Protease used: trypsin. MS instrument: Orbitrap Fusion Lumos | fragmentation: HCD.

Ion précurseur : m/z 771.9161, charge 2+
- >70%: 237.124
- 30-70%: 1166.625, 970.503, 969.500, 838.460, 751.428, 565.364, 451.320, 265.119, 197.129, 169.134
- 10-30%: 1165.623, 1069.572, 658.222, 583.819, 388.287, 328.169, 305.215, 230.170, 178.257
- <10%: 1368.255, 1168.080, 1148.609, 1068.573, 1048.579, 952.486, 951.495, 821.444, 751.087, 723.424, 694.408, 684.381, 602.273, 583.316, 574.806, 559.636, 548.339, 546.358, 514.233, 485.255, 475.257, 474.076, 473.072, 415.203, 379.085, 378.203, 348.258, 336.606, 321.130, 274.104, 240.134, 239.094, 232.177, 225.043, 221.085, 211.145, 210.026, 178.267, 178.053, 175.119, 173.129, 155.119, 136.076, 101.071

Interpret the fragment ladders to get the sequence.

Precursor neutral mass is 1541.818 Da (m/z 771.9161, charge state 2+).

y fragments, read from the C-terminus, starting with one water and one proton (19.018):
y1 451.320: +432.302 = K(+304.21)
y2 565.364: +114.044 = N
y3 694.408: +129.044 = E
y4 751.428: +57.020 = G
y5 838.460: +87.032 = S
y6 969.500: +131.040 = M
y7 1068.573: +99.073 = V
y8 1165.623: +97.050 = P
The last y ion falls 377.20 short of MH+, which corresponds to an unassigned stretch

From a start of one proton (1.007), the b ions read from the N-terminal end:
b2 265.119: +264.112 = a gap, perhaps T + Y
b3 378.203: +113.084 = L/I
b4 475.257: +97.054 = P

Sequence with mass gaps: <gap 264.112>LPVMSGENK(tmtpro). L = Leu or Ile.

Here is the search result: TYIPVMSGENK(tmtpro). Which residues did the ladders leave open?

264.112 = TY (calculated 264.111)
Calculated mass 1541.808 Da; observed 1541.818 Da.

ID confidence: secure, 99%
Annotated peaks: {"136.076": "imm Y", "169.134": "int(PV-28)", "197.129": "int(PV)", "211.145": "int(IP)", "237.124": "a2", "265.119": "b2", "274.104": "int(SGE)", "305.215": "tag ion", "328.169": "int(PVM)", "378.203": "b3", "415.203": "int(PVMS)", "451.320": "y1", "475.257": "b4", "485.255": "y6^2", "548.339": "y2-17", "565.364": "y2", "574.806": "y8-17^2", "583.316": "y8^2", "694.408": "y3", "751.428": "y4", "838.460": "y5", "951.495": "y6-18", "969.500": "y6", "970.503": "y6 13C", "1068.573": "y7", "1165.623": "y8"}